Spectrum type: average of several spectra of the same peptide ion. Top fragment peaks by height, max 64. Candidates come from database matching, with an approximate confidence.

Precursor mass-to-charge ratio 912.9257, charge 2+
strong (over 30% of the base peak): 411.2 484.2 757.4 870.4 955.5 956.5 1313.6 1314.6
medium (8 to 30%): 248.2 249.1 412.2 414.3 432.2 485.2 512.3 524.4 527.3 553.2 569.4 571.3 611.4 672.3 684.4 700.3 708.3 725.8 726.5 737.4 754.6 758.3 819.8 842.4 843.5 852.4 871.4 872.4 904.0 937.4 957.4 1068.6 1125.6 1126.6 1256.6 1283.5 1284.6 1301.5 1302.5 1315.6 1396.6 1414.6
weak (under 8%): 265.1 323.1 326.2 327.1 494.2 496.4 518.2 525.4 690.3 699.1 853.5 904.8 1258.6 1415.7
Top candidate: SVMGHGMGIPSC[Carbamidomethyl]SIYTK (0.99)
PTMs: carbamidomethylation on C12
Chemical formula: C77H125N21O24S3
Monoisotopic mass: 1823.8368 Da
Bond coverage: 11 of 16
Protein match: Purine nucleoside phosphorylase DeoD-type (deoD, P0ABP8)
Residues whose order the peaks leave open: S1-V2, G4-H5, P10-C12, T16-K17
Annotation: y8 955.5, b9 870.4, y8 iso1 956.5, b8 757.4, y3 411.2, y12 1313.6, a5 or b10++ 484.2, y12 iso1 1314.6, y2 248.2, y10 1125.6, b9 iso1 871.4, b6 569.4, b5 512.3, a9 842.4, b7 700.3, b13 1301.5, prec-H2O++ 904.0, y5 611.4, y3 iso1 412.2, b14 1414.6, b13 iso1 1302.5, y11 1256.6, a7 672.3, b9-H2O 852.4, b8 iso1 758.3, y15++ 819.8, y4 524.4, y9 1068.6, y10 iso1 1126.6, y14++ 754.6, b13-H2O 1283.5, b14-H2O 1396.6, b5-H2O 494.2, b14 iso1 1415.7, b9-H2O iso1 853.5

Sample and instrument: Sample from Escherichia coli. Peptides were fragmented with HCD. Low-resolution MS/MS; allow 0.5 m/z on fragment masses.